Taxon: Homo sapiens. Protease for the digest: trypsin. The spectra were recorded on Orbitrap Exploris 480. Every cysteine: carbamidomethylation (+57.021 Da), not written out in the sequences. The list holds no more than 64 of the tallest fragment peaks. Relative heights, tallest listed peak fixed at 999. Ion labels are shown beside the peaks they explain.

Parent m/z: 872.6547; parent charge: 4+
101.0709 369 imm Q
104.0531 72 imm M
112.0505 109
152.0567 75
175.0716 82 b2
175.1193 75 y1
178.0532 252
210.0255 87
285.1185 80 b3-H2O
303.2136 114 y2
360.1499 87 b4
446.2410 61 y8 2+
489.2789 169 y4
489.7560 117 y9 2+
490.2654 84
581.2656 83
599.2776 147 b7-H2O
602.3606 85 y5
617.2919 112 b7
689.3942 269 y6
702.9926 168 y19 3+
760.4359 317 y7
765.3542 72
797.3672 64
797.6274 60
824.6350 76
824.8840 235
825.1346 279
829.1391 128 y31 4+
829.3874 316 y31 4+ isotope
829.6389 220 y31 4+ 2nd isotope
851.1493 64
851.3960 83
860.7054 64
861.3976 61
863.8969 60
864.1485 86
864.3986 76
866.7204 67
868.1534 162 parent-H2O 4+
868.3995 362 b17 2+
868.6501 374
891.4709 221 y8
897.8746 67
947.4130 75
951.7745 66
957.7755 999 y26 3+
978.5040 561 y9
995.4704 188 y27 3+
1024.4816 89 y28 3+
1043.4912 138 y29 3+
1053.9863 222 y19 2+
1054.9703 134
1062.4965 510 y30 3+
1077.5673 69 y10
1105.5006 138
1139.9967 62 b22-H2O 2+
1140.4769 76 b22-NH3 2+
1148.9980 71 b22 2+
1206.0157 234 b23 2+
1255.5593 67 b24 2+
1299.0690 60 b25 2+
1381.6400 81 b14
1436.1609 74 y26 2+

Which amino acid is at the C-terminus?
R = arginine.

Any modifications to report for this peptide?
No, nothing to report.

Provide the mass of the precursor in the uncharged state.
3486.590 Da, where the mass equals 4 times (m/z − 1.00728).

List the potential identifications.
SSQGGSLPSEEKGHPQEESEESNVSMASLGEKR (almost certain, 99%)